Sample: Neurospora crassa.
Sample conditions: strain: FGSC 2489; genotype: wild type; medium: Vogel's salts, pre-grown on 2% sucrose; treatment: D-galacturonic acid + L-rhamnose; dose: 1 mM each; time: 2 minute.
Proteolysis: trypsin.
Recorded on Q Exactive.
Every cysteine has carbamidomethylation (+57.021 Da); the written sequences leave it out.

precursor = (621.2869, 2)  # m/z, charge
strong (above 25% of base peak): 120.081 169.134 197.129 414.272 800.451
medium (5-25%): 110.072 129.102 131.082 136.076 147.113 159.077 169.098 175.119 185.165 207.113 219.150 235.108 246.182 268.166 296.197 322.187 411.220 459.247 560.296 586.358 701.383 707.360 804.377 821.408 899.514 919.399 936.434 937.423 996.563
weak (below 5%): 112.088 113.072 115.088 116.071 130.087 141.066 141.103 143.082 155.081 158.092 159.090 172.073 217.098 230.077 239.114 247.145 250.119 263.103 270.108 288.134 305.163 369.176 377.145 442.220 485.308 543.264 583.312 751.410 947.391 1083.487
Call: ASFDNFTHFR
Probability: 0.99
Alternative assignments: none
Mods: none | Formula: C57H76N16O16 | Theoretical neutral mass: 1240.5625 Da | Cleavages seen: 8 of 9 | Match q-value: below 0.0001 | Species: Neurospora crassa | Neutral mass: 1240.559 Da
Matched peaks: Imm-H at 110.072 | Imm-R-NH3 at 112.088 | Imm-F at 120.081 | a2 at 131.082 | b2-H2O at 141.066 | y1-NH3 at 158.092 | b2 at 159.077 | y1 at 175.119 | int SF-CO at 207.113 | int SF-H2O at 217.098 | int DN at 230.077 | int SF at 235.108 | int TH at 239.114 | int FD at 263.103 | b3-H2O at 288.134 | y2-NH3 at 305.163 | y2 at 322.187 | int FDN at 377.145 | y3-NH3 at 442.220 | y3 at 459.247 | y4-NH3 at 543.264 | y4 at 560.296 | y5 at 707.360 | y6-NH3 at 804.377 | y6 at 821.408 | y7-NH3 at 919.399 | y7 at 936.434